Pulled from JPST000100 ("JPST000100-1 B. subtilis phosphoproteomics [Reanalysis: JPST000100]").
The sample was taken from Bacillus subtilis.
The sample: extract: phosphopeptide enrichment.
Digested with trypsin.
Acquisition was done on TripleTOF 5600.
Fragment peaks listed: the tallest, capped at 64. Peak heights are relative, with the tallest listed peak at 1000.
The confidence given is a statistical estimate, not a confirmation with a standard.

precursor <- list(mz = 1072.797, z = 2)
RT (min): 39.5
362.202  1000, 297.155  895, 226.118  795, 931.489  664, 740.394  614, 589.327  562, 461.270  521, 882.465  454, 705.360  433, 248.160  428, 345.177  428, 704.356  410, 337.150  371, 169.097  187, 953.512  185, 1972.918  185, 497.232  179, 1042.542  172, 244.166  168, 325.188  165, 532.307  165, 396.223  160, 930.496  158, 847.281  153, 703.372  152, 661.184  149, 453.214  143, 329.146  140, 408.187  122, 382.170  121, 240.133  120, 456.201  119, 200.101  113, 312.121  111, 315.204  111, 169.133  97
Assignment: no confident match
Precursor neutral mass: 2143.579 Da